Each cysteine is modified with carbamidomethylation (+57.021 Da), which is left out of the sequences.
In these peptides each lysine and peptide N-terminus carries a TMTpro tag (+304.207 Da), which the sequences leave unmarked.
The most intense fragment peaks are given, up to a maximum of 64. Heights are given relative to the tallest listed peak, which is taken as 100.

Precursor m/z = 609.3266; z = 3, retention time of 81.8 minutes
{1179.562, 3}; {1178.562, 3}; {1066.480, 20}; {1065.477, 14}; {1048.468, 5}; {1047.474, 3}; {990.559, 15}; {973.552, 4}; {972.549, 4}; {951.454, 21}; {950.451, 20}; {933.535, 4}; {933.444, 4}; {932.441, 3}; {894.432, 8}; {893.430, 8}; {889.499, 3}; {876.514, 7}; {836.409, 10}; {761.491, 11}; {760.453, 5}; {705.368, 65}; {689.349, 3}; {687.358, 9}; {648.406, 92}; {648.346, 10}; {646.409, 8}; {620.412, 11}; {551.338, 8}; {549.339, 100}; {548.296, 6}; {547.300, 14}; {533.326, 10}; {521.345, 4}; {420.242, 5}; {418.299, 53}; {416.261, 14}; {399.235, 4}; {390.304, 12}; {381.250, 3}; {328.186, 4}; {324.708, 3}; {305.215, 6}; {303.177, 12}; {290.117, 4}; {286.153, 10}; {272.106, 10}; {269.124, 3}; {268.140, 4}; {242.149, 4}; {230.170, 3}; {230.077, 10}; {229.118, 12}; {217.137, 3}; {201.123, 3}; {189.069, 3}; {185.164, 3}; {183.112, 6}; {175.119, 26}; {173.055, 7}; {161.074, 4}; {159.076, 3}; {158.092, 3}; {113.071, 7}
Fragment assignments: 158.092 is y(1)-NH3, 159.076 is GT internal, 161.074 is GM-CO internal, 173.055 is DG internal, 175.119 is y(1), 189.069 is GM internal, 201.123 is LD-CO internal, 229.118 is LD internal, 230.077 is DGG internal, 242.149 is IQ internal, 272.106 is MGT-H2O internal, 286.153 is y(2)-NH3, 290.117 is MGT internal, 303.177 is y(2), 305.215 is cleaved tag, 328.186 is VLD internal, 390.304 is a(1), 399.235 is y(3)-NH3, 416.261 is y(3), 418.299 is b(1), 521.345 is a(2), 547.300 is y(4), 549.339 is b(2), 620.412 is a(3), 648.346 is y(5), 648.406 is b(3), 687.358 is y(6)-H2O, 705.368 is y(6), 761.491 is b(4), 836.409 is y(7), 876.514 is b(5), 893.430 is y(8), 894.432 is y(8) isotope, 932.441 is y(9)-H2O, 933.535 is b(6), 950.451 is y(9), 951.454 is y(9) isotope, 972.549 is b(7)-H2O, 973.552 is b(7)-H2O isotope, 990.559 is b(7), 1047.474 is y(10)-H2O, 1065.477 is y(10), 1178.562 is y(11), 1179.562 is y(11) isotope
Candidate peptides:
#1 IMVLDGGMGTMIQR, 99%
PTMs: only the fixed ones | Precursor error: -0.3 ppm | Taxon: Homo sapiens

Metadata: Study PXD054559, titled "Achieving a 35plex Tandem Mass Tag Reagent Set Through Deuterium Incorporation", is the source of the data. The sample was taken from Homo sapiens. Sample details: material: cells. Proteolysis: trypsin. Fragmentation by HCD.